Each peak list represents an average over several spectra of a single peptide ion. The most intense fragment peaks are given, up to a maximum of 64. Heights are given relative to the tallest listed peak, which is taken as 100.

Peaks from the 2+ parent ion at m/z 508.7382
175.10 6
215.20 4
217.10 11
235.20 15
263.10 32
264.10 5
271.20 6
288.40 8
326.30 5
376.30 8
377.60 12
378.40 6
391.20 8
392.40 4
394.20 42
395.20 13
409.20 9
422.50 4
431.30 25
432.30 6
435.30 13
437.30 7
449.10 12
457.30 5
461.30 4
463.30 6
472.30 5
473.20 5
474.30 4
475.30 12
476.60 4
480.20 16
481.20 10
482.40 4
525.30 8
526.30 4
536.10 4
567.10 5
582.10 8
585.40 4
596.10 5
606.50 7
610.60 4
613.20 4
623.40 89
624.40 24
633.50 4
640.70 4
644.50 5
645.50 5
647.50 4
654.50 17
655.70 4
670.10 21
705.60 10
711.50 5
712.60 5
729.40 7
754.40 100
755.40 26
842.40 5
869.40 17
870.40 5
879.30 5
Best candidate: FDMMGFLR
Confidence: almost certain, 99%
Mods: none
Calculated mass: 1015.4619 Da
Share of listed intensity explained: 58%
Residues the ladder does not order: none
Fragment assignments:
175.10	y(1)
235.20	a(2)
263.10	b(2)
271.20	y(2)-NH3
288.40	y(2)
394.20	b(3)
395.20	b(3) M+1
435.30	y(3)
475.30	y(4)-NH3
525.30	b(4)
582.10	b(5)
623.40	y(5)
624.40	y(5) M+1
729.40	b(6)
754.40	y(6)
755.40	y(6) M+1
842.40	b(7)
869.40	y(7)
870.40	y(7) M+1

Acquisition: The biological source of the sample is Escherichia coli. Note that fragmentation was by CID. The fragment scans are low resolution (about ±0.5 m/z).